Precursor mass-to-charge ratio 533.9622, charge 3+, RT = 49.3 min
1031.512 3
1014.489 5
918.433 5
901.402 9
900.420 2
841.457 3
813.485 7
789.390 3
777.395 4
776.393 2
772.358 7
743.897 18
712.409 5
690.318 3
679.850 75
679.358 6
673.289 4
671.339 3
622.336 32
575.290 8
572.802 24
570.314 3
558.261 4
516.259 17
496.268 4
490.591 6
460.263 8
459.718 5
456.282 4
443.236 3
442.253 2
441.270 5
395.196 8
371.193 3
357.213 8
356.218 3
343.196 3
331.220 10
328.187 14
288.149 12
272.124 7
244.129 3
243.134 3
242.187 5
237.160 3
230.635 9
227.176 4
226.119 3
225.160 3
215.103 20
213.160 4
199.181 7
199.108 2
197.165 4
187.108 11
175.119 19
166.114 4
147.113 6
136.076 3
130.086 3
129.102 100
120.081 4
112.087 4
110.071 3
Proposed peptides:
1. LKDVLLQ(+0.98)VDDERR [0.99]
Modifications: deamidation on Q7
Calculated mass: 1598.8628 Da
Precursor mass error: +1.2 ppm
Intensity explained: 69%
Bonds covered: 12 of 12
Precursor neutral mass: 1598.865 Da
Order not shown by the fragments: none
Matched peaks:
112.087,immonium R-17
166.114,y2(2+)
175.119,y1
187.108,int(DV-28)
199.181,int(LL-28)
213.160,int(VL)
215.103,int(DV)
225.160,b2-17
227.176,int(LL)
230.635,y3(2+)
242.187,b2
243.134,int(LQ(+0.98))
244.129,int(KD)
288.149,y4(2+)
328.187,int(DVL)
331.220,y2
343.196,int(KDV)
356.218,int(LLQ(+0.98))
357.213,b3
395.196,y6(2+)
441.270,int(DVLL)
442.253,y3-18
443.236,y3-17
456.282,b4
459.718,y7(2+)
460.263,y3
496.268,y12(3+)
516.259,y8(2+)
558.261,y4-17
572.802,y9(2+)
575.290,y4
622.336,y10(2+)
671.339,y11-17(2+)
673.289,y5-17
679.850,y11(2+)
690.318,y5
743.897,y12(2+)
772.358,y6-17
789.390,y6
900.420,y7-18
901.402,y7-17
918.433,y7
1014.489,y8-17
1031.512,y8

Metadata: The sample was sourced from Homo sapiens. Protease: trypsin. Fragment ions were generated by HCD.